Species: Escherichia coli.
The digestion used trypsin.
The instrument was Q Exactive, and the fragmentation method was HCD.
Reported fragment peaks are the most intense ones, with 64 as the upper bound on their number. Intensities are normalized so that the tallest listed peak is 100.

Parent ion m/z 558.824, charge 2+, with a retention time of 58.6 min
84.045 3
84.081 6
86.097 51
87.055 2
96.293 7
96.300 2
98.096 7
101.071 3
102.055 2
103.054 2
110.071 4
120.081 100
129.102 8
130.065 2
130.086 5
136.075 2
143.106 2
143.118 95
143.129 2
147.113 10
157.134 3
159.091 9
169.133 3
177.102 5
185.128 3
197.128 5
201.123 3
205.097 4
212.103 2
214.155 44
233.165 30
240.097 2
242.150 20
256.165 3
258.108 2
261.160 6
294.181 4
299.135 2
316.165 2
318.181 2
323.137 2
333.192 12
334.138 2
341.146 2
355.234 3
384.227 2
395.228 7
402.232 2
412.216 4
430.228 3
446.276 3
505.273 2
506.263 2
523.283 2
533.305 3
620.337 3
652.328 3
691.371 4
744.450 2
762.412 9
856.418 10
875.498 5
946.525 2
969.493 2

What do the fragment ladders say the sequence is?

The precursor is at m/z 558.824, its charge is 2+, and its neutral mass is 1115.633 Da.

Here is the y series, read from the C-terminus and starting from water plus a proton (19.018):
y1 147.113: +128.095 = K
y2 333.192: +186.079 = W
y3 446.276: +113.084 = L/I
y4 533.305: +87.029 = S
y5 620.337: +87.032 = S
y6 691.371: +71.034 = A
y7 762.412: +71.041 = A
y8 875.498: +113.086 = L/I
y9 946.525: +71.027 = A
Delta mass, final y ion to intact peptide (MH+): 170.12 = L/I with the terminal +57.02

b series, reading in from the N-terminus, initial value a proton (1.007):
b2 242.150: +241.143 = a gap (could be L/I + Q, in either order)
b3 355.234: +113.084 = L/I

[+57.0215]-LAIAASSLWK, calculated mass 1115.634 Da, is the peptide that was matched. The masses do not tell L from I, so that choice is not read from the ladders.

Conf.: 0.90
Assignments: 84.081 imm. K-NH3 | 86.097 imm. L/I | 129.102 y1-H2O | 130.086 y1-NH3 | 143.118 a1 | 147.113 y1 | 157.134 internal AI-CO | 159.091 imm. W | 185.128 internal AI | 201.123 internal SL | 214.155 a2 | 242.150 b2 | 256.165 internal AIA | 316.165 y2-NH3 | 333.192 y2 | 355.234 b3 | 446.276 y3 | 533.305 y4 | 620.337 y5 | 691.371 y6 | 762.412 y7 | 875.498 y8 | 946.525 y9